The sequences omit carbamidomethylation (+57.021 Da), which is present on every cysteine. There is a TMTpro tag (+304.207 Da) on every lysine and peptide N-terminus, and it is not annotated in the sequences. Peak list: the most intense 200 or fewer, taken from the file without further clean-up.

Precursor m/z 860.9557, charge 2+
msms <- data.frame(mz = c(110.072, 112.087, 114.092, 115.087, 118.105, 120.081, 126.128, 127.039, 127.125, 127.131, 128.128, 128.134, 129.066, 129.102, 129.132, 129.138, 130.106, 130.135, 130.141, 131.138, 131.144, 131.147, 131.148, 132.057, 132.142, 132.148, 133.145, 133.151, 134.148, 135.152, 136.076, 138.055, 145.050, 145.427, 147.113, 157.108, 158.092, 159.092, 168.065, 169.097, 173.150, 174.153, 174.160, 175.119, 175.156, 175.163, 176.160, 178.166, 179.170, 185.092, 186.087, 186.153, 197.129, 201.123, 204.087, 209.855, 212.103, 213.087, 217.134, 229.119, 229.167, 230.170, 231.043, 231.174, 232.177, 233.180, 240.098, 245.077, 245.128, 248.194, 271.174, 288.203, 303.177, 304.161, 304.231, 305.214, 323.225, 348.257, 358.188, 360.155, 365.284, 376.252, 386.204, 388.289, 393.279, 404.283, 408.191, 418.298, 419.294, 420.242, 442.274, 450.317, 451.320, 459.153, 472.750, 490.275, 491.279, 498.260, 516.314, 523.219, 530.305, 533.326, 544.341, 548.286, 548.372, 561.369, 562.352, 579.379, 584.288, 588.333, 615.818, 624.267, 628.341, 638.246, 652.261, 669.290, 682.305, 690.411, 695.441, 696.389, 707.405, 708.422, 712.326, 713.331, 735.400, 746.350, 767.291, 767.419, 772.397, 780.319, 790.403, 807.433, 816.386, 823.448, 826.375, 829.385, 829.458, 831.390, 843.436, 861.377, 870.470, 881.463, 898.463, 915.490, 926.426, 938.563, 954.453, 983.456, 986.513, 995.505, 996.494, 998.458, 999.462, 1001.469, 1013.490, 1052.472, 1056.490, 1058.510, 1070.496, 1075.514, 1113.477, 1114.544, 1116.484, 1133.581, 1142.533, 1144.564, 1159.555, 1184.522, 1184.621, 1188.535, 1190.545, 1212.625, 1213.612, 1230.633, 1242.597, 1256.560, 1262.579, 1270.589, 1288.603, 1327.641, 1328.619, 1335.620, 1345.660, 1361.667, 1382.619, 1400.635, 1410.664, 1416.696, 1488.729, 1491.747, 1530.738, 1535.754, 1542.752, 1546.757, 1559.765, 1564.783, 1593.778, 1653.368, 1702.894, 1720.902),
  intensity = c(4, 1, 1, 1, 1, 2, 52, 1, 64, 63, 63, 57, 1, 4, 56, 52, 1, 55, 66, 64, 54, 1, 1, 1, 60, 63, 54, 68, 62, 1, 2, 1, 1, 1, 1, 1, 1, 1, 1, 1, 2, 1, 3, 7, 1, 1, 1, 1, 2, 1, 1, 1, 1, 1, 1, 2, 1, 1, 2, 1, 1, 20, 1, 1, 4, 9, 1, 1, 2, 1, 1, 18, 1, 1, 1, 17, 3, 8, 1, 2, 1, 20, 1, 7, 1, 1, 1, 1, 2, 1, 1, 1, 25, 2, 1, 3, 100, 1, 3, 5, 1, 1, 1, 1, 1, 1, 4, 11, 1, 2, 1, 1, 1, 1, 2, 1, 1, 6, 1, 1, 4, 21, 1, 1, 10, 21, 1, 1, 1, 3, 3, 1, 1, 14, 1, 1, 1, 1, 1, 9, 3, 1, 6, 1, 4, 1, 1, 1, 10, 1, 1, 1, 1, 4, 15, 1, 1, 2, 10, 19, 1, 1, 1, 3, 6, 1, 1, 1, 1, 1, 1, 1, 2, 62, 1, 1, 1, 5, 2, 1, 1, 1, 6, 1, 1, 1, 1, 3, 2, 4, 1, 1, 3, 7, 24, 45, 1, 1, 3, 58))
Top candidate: ADPFYDEQK
Reliability: 99%
Modified residues: only the fixed ones
Chemical formula: C66[13C]14H119N13[15N]4O24
Calculated monoisotopic mass: 1719.8965 Da
Bond coverage: 8 of 8
Protein match: Kinesin-like protein KIF13B isoform X1 (LOC103067936, A0A9F2WCH8)
Organism: Python bivittatus
Stretches of unproven order: none
Annotated peaks: y(1) = 451.320 | y(2) = 579.379 | y(3) = 708.422 | y(4) = 823.448 | y(5) = 986.513 | y(6) = 1133.581 | y(7) = 1230.633 | y(7)(2+) = 615.818 | y(8) = 1345.660 | b(1) = 376.252 | b(2) = 491.279 | b(3) = 588.333 | b(4) = 735.400 | b(5) = 898.463 | b(6) = 1013.490 | b(7) = 1142.533 | b(8) = 1270.589 | y(2)-H2O = 561.369 | y(2)-NH3 = 562.352 | y(3)-H2O = 690.411 | y(7)-H2O = 1212.625 | y(7)-NH3 = 1213.612 | y(8)-H2O = 1327.641 | a(1) = 348.257 | a(4) = 707.405 | a(5) = 870.470 | a(7) = 1114.544 | a(8) = 1242.597 | precursor = 1720.902 | int. DP-CO = 185.092 | int. DP = 213.087 | int. PF-CO = 217.134 | int. DE = 245.077 | int. PF = 245.128 | int. DPF = 360.155 | int. PFY = 408.191 | int. DPFY = 523.219 | int. PFYDE = 652.261 | int. PFYDEQ = 780.319 | imm(F) = 120.081 | imm(Y) = 136.076 | tag ion = 305.214 | tag reporter = 126.128 | tag reporter = 127.125 | tag reporter = 127.131 | tag reporter = 128.128 | tag reporter = 128.134 | tag reporter = 129.132 | tag reporter = 129.138 | tag reporter = 130.135 | tag reporter = 130.141 | tag reporter = 131.138 | tag reporter = 131.144 | tag reporter = 131.147 | tag reporter = 131.148 | tag reporter = 132.142 | tag reporter = 132.148 | tag reporter = 133.145 | tag reporter = 133.151 | tag reporter = 134.148 | tag reporter = 135.152

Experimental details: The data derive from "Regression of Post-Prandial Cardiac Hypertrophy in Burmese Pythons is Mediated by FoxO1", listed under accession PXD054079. Species: Python bivittatus. Experimental condition: material: heart ventricle tissue; mixed: pooled feeding timepoints (TMT multiplex). Digestion protease: trypsin. Measurements were performed with Q Exactive HF-X as the instrument. Multiply charged fragments may be listed at their singly charged m/z, since the data were charge-deconvoluted.